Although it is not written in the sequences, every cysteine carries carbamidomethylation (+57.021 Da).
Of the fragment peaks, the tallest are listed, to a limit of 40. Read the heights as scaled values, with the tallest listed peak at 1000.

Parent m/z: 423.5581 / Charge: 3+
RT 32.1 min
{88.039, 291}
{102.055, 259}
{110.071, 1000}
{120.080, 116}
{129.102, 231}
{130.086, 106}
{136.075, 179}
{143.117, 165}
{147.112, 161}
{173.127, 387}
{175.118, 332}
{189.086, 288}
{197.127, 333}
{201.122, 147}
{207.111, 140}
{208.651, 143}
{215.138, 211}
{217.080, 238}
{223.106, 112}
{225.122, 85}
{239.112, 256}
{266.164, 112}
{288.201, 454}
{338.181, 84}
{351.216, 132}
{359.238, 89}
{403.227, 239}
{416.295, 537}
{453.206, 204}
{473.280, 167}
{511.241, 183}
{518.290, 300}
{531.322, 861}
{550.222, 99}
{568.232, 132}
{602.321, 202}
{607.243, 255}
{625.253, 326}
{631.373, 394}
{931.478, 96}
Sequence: HTVDDGLDLRK
Est. probability: 0.99
Also possible: none close
PTMs: none | Monoisotopic mass: 1267.6521 Da | Precursor mass error: +0.3 ppm | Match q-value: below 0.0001 | From protein: Cullin-associated and neddylation-dissociated 1 (CAND1, A0A671W972) | Observed mass: 1267.652 Da | Residues the ladder does not order: H1-T2, L9-R10
Annotated peaks: {"immonium H": 110.071, "y4": 531.322, "y3": 416.295, "internal TV-CO": 173.127, "b6": 625.253, "immonium D": 88.039, "b2": 239.112, "b6-H2O": 607.243, "y1-H2O": 129.102, "b4": 453.206, "y1": 147.112, "internal TV": 201.122, "y3++": 208.651, "b5": 568.232, "y6++": 351.216, "y4++": 266.164, "y1-NH3": 130.086, "b5-H2O": 550.222, "y8": 931.478, "b3": 338.181}

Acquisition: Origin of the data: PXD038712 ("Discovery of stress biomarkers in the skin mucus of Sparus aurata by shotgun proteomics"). The sample was obtained from Sparus aurata. Recorded for this sample: material: skin mucus; treatment: repeated net-handling. The proteins had been digested by trypsin. Data acquired on Q Exactive.